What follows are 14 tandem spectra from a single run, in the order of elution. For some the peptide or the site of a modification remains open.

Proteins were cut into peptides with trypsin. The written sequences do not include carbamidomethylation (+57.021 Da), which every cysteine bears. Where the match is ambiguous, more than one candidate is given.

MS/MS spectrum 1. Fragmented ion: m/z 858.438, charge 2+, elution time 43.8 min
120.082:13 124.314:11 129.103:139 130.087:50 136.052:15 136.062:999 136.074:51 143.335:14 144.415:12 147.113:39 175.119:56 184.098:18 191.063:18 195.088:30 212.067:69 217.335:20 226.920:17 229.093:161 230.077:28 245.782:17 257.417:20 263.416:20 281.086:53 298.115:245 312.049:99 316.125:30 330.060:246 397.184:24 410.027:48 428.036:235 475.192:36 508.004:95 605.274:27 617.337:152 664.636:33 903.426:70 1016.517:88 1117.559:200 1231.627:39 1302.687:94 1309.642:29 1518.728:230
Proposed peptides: {"NNSVALTINGDNGAISR": "90%"}
Chemical formula: C69H118N24O27 | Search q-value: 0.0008 | Measured neutral mass: 1714.861 Da
Labelled peaks: y1 at 175.119; b2-NH3 at 212.067; b2 at 229.093; b3-H2O at 298.115; b3 at 316.125; b4-H2O at 397.184; y6 at 617.337; y9 at 903.426; y10 at 1016.517; y11 at 1117.559

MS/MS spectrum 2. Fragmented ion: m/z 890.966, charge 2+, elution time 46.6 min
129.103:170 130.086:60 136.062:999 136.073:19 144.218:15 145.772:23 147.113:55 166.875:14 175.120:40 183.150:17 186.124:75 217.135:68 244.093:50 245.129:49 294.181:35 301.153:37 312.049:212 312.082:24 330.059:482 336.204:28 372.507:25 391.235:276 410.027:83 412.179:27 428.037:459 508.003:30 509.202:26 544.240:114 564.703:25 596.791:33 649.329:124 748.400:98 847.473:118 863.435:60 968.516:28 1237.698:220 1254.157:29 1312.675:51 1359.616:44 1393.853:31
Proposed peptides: {"DQGKDPATLEHVVPFK": "90%"}
Chemical formula: C80H125N21O25 | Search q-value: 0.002 | Measured neutral mass: 1779.917 Da
Labelled peaks: y1-H2O at 129.103; y1-NH3 at 130.086; y1 at 147.113; b2 at 244.093; y2 at 294.181; y3 at 391.235; b4-NH3 at 412.179; b5 at 544.240; b11²⁺ at 596.791; y11 at 1237.698

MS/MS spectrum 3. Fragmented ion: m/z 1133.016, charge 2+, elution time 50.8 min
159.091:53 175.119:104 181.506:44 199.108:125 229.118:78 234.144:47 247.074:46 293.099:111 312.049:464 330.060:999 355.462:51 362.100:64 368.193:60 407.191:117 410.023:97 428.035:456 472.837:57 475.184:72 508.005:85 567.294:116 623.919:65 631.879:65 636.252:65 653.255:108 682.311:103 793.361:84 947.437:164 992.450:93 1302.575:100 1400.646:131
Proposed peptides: {"KYDMDLVVCGHHQDFWSK": "90%"}
Chemical formula: C101H145N27O29S2 | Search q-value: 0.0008 | Measured neutral mass: 2264.017 Da
Labelled peaks: imm(W) at 159.091; y2 at 234.144; b3 at 407.191; y4 at 567.294; b5 at 653.255; y5 at 682.311; y6-NH3 at 793.361; y7 at 947.437

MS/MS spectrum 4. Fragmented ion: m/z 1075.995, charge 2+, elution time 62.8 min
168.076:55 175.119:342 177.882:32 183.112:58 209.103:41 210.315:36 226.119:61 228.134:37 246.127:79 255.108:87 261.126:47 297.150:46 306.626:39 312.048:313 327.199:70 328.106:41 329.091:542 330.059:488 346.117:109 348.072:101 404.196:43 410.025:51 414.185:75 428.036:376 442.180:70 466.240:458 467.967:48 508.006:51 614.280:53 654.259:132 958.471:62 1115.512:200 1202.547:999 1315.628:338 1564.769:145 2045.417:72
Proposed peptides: {"QGCIETFISGTGFATDYQR": "90%"}
Chemical formula: C93H139N25O32S | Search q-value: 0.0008 | Measured neutral mass: 2149.975 Da
Labelled peaks: b2-H2O at 168.076; y1 at 175.119; b3-H2O at 328.106; b3-NH3 at 329.091; b3 at 346.117; b4-NH3 at 442.180; y3 at 466.240; y10 at 1115.512; y11 at 1202.547; y12 at 1315.628

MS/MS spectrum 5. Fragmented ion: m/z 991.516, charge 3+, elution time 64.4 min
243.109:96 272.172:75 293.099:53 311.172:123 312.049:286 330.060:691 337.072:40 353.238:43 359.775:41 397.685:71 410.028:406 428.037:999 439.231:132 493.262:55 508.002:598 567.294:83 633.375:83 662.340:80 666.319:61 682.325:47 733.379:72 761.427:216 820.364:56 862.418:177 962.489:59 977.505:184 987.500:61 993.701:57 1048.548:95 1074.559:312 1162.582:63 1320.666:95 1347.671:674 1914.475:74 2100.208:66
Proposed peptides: {"RLVTYQTDANGQPVNQILVEAATDIDK": "90%"}
Chemical formula: C128H210N36O45 | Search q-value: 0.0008 | Measured neutral mass: 2971.526 Da
Labelled peaks: internal ANG at 243.109; internal PVN at 311.172; internal QPVN at 439.231; b5 at 633.375; y6 at 662.340; y7 at 733.379; b6 at 761.427; y8 at 862.418; b8 at 977.505; b9 at 1048.548; y10 at 1074.559; b10 at 1162.582; b12 at 1347.671

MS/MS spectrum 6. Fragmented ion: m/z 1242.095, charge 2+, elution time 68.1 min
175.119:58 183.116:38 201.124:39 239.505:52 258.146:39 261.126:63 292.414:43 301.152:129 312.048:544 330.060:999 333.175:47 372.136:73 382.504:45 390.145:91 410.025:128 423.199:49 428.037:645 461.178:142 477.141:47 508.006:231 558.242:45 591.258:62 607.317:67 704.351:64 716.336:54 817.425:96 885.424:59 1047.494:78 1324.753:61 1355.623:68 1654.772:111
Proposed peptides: {"CTQAALALGELCYNTLLEEGEK": "90%"}
Chemical formula: C105H171N27O38S2 | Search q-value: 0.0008 | Measured neutral mass: 2482.175 Da
Labelled peaks: y2-H2O at 258.146; y3 at 333.175; b3-H2O at 372.136; b3 at 390.145; b4 at 461.178; y5 at 591.258; y6 at 704.351; b7 at 716.336; y7 at 817.425; y11 at 1355.623; y14 at 1654.772

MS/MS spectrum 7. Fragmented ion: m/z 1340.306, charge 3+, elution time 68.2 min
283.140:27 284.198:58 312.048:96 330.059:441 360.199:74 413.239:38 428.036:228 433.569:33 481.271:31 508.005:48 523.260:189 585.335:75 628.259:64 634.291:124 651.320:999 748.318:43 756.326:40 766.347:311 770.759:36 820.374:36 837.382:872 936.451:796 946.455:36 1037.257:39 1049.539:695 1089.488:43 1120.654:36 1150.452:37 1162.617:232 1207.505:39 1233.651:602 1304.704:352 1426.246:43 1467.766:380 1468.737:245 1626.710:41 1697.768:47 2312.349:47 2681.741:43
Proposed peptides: {"LVAEAACAEGETIHNMPGGVDSDQVYAALLVADQYGQR": "90%"}
Chemical formula: C171H268N48O60S2 | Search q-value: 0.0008 | Measured neutral mass: 4017.896 Da
Labelled peaks: b3 at 284.198; y3 at 360.199; b4 at 413.239; y4 at 523.260; y5-NH3 at 634.291; y5 at 651.320; y6 at 766.347; y7 at 837.382; y8 at 936.451; y9 at 1049.539; y10 at 1162.617; y11 at 1233.651; y12 at 1304.704; y13 at 1467.766; b16 at 1697.768

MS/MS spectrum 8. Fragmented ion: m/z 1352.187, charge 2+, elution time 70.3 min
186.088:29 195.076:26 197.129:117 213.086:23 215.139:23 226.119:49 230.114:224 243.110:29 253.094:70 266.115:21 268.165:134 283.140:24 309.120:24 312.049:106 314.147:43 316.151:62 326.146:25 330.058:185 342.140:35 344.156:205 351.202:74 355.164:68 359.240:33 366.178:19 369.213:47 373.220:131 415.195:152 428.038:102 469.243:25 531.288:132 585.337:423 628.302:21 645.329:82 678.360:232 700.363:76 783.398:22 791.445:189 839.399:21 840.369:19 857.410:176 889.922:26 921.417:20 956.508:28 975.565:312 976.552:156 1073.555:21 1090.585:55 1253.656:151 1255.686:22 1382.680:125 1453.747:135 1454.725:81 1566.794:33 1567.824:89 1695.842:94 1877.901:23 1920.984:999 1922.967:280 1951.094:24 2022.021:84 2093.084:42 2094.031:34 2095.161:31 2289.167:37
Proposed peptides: {"TQNAPVATPQELAEYDAIIFGTPTR": "99%"}
Chemical formula: C120H187N31O40 | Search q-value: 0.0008 | Measured neutral mass: 2702.359 Da
Labelled peaks: internal NA at 186.088; internal PV at 197.129; b2-NH3 at 213.086; internal PQ at 226.119; b2 at 230.114; internal QN at 243.110; internal APV at 268.165; internal NAP at 283.140; internal QNA at 314.147; b3-H2O at 326.146; b3 at 344.156; internal PQE at 355.164; internal PVAT at 369.213; y3 at 373.220; b4 at 415.195; y5 at 531.288; y6 at 678.360; b8 at 783.398; y7 at 791.445; y9 at 975.565; y10-NH3 at 1073.555; y10 at 1090.585; y11 at 1253.656; y12 at 1382.680; y13 at 1453.747; y14 at 1566.794; y15 at 1695.842; y17 at 1920.984; y18 at 2022.021; y19 at 2093.084; y21 at 2289.167

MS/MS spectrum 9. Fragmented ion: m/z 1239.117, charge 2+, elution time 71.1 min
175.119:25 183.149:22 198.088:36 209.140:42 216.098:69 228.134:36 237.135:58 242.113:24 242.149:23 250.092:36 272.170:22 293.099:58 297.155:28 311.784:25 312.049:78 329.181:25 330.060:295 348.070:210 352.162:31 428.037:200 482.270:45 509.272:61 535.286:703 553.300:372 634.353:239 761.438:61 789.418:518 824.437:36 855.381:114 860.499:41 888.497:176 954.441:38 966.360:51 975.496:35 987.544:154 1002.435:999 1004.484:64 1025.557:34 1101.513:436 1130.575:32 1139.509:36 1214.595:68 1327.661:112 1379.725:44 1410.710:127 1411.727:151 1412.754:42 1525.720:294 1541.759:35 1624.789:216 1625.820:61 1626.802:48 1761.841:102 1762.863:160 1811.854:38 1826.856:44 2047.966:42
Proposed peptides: {"(pyro)-QLINTVHVDM(ox)LIVPLRDEEDE": "90%"}
Chemical formula: C107H173N27O38S | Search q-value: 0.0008 | Measured neutral mass: 2476.219 Da
Labelled peaks: internal NT-H2O at 198.088; internal VH-CO at 209.140; internal NT at 216.098; internal IN at 228.134; internal VH at 237.135; internal INT at 329.181; internal HVD at 352.162; b5-H2O at 535.286; b5 at 553.300; b6-H2O at 634.353; a7 at 761.438; b7 at 789.418; a8 at 860.499; b8 at 888.497; y8 at 1002.435; y17-H2O²⁺ at 1004.484; y9 at 1101.513; y10 at 1214.595; y11 at 1327.661; y12-CH4SO at 1410.710

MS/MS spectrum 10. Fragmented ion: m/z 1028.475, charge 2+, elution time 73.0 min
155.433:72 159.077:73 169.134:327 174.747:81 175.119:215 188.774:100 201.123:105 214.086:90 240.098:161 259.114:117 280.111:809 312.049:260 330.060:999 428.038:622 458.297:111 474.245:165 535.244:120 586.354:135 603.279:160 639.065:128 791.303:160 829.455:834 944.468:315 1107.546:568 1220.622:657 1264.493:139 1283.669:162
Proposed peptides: {"CFEDNGLLYDLLEQNGR": "90%"}
Chemical formula: C88H134N24O31S | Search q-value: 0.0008 | Measured neutral mass: 2054.935 Da
Labelled peaks: y1 at 175.119; a2 at 280.111; y4 at 474.245; y5 at 603.279; y7 at 829.455; y8 at 944.468; y9 at 1107.546; y10 at 1220.622

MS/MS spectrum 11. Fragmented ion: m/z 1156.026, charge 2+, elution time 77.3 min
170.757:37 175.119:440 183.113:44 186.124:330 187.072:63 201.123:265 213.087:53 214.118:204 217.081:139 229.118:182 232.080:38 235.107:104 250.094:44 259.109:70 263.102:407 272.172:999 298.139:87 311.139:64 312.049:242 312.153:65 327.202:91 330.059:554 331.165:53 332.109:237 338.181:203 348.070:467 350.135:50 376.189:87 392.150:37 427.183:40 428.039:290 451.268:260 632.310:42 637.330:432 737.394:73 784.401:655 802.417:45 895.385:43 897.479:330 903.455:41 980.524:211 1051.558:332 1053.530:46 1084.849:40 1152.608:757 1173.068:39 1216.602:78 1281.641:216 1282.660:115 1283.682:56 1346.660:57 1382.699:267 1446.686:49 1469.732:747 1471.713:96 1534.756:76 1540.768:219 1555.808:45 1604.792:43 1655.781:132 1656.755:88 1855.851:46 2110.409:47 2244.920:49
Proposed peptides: {"FDLSEDASTETAM(ox)IFGELYR": "99%"}
Chemical formula: C101H151N23O37S | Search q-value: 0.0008 | Measured neutral mass: 2310.037 Da
Labelled peaks: y1 at 175.119; a2 at 235.107; b2 at 263.102; internal SED at 332.109; y2 at 338.181; b3 at 376.189; y3 at 451.268; y5 at 637.330; y6 at 784.401; y7 at 897.479; y8-CH4SO at 980.524; y9-CH4SO at 1051.558; y10-CH4SO at 1152.608; y10 at 1216.602; y11-CH4SO at 1281.641; y12-CH4SO at 1382.699; y12 at 1446.686; y13-CH4SO at 1469.732; y14-CH4SO at 1540.768; y14 at 1604.792; y15-CH4SO at 1655.781

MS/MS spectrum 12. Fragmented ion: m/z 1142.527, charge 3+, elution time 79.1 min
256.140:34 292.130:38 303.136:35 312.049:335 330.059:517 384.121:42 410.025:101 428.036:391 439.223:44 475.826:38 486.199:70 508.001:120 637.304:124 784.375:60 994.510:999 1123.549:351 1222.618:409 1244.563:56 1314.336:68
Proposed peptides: {"MKYDTSELCDIYQEDVNVVEPLFSNFGGR": "60%"}
Measured neutral mass: 3424.559 Da
Labelled peaks: internal YQ at 292.130; y6 at 637.304; y7 at 784.375; y9 at 994.510; y10 at 1123.549; y11 at 1222.618

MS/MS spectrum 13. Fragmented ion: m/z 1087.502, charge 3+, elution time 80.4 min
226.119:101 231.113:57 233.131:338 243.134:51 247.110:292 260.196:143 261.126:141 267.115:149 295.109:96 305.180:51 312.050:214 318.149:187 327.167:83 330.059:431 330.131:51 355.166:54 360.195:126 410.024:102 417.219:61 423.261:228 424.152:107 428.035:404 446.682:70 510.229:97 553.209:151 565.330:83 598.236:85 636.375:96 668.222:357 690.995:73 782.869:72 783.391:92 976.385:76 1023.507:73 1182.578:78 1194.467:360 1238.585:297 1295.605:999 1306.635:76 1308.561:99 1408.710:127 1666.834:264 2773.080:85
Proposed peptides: {"M(ox)FEEDPQTEAIVM(ox)IGEIGGSAEEEAAAYIK": "90%"}
Chemical formula: C140H218N32O53S2 | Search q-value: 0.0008 | Measured neutral mass: 3259.484 Da
Labelled peaks: internal PQ at 226.119; b2-CH4SO at 231.113; internal M(ox)I-CO at 233.131; internal EI at 243.134; internal VM(ox) at 247.110; y2 at 260.196; internal M(ox)I at 261.126; a2 at 267.115; b2 at 295.109; internal M(ox)IG at 318.149; internal PQT at 327.167; internal AEE at 330.131; internal IVM(ox) at 360.195; internal VM(ox)IG at 417.219; y3 at 423.261; b3 at 424.152; y5 at 565.330; y6 at 636.375; b5 at 668.222; b8-H2O at 976.385; y9 at 1023.507; b10 at 1194.467; y12 at 1238.585; y13 at 1295.605; y14 at 1408.710

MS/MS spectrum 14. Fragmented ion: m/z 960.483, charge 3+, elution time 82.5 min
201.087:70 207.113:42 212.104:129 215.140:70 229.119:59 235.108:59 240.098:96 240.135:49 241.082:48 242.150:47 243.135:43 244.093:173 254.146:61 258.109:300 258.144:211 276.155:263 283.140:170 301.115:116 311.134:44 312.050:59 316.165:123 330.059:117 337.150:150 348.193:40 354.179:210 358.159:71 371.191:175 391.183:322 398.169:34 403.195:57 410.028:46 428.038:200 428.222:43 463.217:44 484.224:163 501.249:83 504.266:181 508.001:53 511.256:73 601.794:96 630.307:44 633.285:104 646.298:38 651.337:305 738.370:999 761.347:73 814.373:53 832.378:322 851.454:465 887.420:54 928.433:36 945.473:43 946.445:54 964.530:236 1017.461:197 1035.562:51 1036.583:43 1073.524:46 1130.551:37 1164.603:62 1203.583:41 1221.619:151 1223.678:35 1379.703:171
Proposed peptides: {"ANPAFSTEQAIQELGTGEALISFLDEK": "70%", "ANPAFSTEQAIQELGTGEALLSFLDEK": "25%"}
Measured neutral mass: 2878.427 Da
Labelled peaks, assuming the first: internal EA at 201.087; internal FS-CO at 207.113; internal NP at 212.104; internal EL-CO at 215.140; internal LD at 229.119; internal FS at 235.108; internal EQ-H2O at 240.098; internal IQ at 242.150; internal EL at 243.135; internal EQ at 258.109; y2-H2O at 258.144; y2 at 276.155; b3 at 283.140; internal PAF at 316.165; b4-NH3 at 337.150; internal ISF at 348.193; b4 at 354.179; internal LDE at 358.159; internal IQE at 371.191; y3 at 391.183; internal PAFS at 403.195; internal SFLD at 463.217; b5-NH3 at 484.224; b5 at 501.249; y4 at 504.266; internal PAFSTE at 633.285; y5 at 651.337; y6 at 738.370; y7 at 851.454; b9-H2O at 928.433; b9 at 946.445; y8 at 964.530; b10 at 1017.461; y9 at 1035.562; b11 at 1130.551; y10 at 1164.603; y11 at 1221.619; y13 at 1379.703